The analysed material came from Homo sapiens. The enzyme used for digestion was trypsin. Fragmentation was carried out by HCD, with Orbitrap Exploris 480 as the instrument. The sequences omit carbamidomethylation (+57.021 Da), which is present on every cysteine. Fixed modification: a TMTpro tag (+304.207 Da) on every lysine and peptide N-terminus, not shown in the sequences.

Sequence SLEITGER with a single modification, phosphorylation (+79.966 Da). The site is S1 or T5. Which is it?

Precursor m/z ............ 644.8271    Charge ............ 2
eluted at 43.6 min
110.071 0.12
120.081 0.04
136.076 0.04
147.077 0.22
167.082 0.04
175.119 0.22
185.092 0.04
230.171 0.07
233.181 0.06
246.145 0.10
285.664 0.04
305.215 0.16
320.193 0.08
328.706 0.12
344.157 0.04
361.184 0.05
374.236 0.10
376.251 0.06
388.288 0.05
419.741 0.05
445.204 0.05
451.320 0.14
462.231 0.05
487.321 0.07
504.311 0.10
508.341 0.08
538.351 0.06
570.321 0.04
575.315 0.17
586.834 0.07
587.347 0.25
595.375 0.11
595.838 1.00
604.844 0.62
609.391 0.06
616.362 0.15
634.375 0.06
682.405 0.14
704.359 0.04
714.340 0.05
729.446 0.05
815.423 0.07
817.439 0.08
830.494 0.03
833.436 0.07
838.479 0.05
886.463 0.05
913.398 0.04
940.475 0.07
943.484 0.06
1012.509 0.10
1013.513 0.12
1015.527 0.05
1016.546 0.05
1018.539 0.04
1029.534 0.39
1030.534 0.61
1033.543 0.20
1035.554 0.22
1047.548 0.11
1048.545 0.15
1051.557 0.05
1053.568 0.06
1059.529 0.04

Compatible with y4 at 462.231, y5 at 575.315 and y7 at 817.439: S1. Not compatible: T5. S1 carries the modification: S[+79.9663]LEITGER.

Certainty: 99%
Peaks accounted for: y1 = 175.119; y3 = 361.184; y4 = 462.231; y5 = 575.315; y6 = 704.359; y7 = 817.439; b3 = 714.340; y3-17 = 344.157; y4-17 = 445.204; b2-98 = 487.321; b3-98 = 616.362; b4-98 = 729.446; b5-98 = 830.494; prec-98^2 = 595.838; tag ion = 305.215